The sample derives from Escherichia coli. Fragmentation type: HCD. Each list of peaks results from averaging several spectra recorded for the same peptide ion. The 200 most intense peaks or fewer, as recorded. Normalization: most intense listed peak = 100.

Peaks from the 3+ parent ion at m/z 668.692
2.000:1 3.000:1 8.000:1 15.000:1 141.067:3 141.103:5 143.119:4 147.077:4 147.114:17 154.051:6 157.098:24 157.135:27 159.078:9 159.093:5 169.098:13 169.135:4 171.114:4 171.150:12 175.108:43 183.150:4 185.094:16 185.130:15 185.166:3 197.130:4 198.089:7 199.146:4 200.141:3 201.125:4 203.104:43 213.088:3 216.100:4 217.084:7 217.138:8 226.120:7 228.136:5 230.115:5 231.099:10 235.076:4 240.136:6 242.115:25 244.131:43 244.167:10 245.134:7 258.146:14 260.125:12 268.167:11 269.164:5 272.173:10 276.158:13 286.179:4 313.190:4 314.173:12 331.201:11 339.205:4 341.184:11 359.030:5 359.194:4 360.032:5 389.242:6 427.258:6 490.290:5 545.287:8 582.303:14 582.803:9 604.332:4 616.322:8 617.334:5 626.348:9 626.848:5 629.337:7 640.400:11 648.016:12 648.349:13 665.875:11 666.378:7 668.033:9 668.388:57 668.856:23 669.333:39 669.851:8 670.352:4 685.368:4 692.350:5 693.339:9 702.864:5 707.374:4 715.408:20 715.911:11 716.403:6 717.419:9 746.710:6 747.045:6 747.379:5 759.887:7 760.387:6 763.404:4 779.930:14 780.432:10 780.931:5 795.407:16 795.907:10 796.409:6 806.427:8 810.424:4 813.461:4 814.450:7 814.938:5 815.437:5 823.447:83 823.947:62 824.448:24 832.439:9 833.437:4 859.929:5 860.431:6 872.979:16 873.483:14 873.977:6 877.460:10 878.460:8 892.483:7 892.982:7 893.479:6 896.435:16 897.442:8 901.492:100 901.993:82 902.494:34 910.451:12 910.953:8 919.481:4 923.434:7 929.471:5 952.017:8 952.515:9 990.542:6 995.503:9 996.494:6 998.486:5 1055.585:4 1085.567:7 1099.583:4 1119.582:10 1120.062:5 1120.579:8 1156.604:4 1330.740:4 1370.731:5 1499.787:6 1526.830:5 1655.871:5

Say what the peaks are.
- 147.114: y1
- 276.158: y2
- 389.242: y3
- 490.290: y4
- 604.332: y5
- 717.419: y6
- 832.439: y7
- 1330.740: y11
- 665.875: y11++
- 715.408: y12++
- 779.930: y13++
- 823.447: y14++
- 872.979: y15++
- 901.492: y16++
- 952.017: y17++
- 203.104: b2
- 260.125: b3
- 359.194: b4
- 258.146: y2-H2O
- 1099.583: y9-NH3
- 814.938: y14-NH3++
- 892.483: y16-H2O++
- 185.094: b2-H2O
- 242.115: b3-H2O
- 341.184: b4-H2O
- 175.108: a2
- 331.201: a4
- 141.067: internal-TG-H2O
- 157.098: internal-GV
- 159.078: internal-TG
- 198.089: internal-NT-H2O
- 200.141: internal-LN-CO
- 201.125: internal-VT
- 216.100: internal-NT
- 217.084: internal-SE
- 226.120: internal-GVS-H2O
- 228.136: internal-LN
- 244.131: internal-GVS
- 245.134: internal-GVS isotope
- 666.378: y11++ isotope
- 715.911: y12++ isotope
- 716.403: y12++ 2nd isotope
- 780.432: y13++ isotope
- 780.931: y13++ 2nd isotope
- 815.437: y14-NH3++ isotope
- 823.947: y14++ isotope
- 824.448: y14++ 2nd isotope
- 833.437: y7 isotope
- 873.483: y15++ isotope
- 873.977: y15++ 2nd isotope
- 892.982: y16-H2O++ isotope
- 893.479: y16-H2O++ 2nd isotope
- 901.993: y16++ isotope
- 902.494: y16++ 2nd isotope
- 952.515: y17++ isotope

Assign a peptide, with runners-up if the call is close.
TTGVSEVTIRQDLNTLEK
Estimated probability: 99%